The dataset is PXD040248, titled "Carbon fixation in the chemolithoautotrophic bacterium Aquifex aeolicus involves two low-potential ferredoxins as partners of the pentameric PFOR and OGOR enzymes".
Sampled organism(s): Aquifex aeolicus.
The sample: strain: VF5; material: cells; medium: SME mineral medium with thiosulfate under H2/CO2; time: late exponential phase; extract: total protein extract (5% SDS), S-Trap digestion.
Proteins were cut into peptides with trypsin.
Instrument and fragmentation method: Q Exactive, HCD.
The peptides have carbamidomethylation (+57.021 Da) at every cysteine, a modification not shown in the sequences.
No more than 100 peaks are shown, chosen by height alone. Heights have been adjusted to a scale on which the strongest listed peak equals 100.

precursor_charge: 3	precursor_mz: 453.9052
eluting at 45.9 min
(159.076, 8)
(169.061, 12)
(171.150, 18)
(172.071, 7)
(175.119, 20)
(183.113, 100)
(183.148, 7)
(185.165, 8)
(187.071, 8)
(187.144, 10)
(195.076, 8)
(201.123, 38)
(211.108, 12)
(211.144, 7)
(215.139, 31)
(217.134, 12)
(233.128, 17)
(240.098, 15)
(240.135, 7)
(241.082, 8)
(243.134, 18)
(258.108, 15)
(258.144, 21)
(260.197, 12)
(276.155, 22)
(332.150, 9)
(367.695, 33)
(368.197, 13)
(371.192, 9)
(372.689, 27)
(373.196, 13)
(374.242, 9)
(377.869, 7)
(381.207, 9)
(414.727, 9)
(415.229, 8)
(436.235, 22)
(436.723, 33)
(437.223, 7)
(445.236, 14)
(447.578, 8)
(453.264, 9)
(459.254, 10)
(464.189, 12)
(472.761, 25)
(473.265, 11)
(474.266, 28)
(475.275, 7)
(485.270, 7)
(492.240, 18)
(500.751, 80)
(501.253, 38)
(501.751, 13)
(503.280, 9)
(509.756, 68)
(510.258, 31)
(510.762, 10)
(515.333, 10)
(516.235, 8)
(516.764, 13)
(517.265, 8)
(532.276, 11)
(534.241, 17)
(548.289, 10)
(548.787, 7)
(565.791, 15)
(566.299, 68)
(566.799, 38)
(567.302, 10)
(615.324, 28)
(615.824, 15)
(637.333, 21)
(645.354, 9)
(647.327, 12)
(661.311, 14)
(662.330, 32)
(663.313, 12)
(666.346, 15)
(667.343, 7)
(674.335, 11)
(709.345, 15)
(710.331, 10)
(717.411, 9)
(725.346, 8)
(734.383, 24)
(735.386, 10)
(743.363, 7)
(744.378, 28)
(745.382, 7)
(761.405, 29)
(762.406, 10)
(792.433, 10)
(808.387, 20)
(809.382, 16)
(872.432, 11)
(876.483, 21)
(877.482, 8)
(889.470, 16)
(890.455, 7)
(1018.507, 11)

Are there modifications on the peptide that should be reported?
The answer is no.

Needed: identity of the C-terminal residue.
K = lysine.

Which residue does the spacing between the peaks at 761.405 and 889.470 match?
The gap is 128.065, which matches glutamine (Q), residue mass 128.059.

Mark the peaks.
201.123 [a2+], 211.108 [b2-H2O+], 258.144 [y2-H2O+], 276.155 [y2+], 371.192 [IEQ internal], 372.689 [y6-NH3++], 377.869 [y9+++], 381.207 [y6++], 436.723 [y7-NH3++], 437.223 [y7-NH3++ isotope], 445.236 [y7++], 485.270 [EQVK internal], 500.751 [y8-H2O++], 501.253 [y8-H2O++ isotope], 501.751 [y8-H2O++ 2nd isotope], 509.756 [y8++], 510.258 [y8++ isotope], 510.762 [y8++ 2nd isotope], 516.235 [y4-H2O+], 534.241 [y4+], 566.299 [y9++], 566.799 [y9++ isotope], 567.302 [y9++ 2nd isotope], 662.330 [y5+], 744.378 [y6-NH3+], 745.382 [y6-NH3+ isotope], 761.405 [y6+], 762.406 [y6+ isotope], 872.432 [y7-NH3+], 889.470 [y7+], 1018.507 [y8+]

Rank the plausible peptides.
EVIEQVKEEEK
Confidence: 99%
Other possibilities: -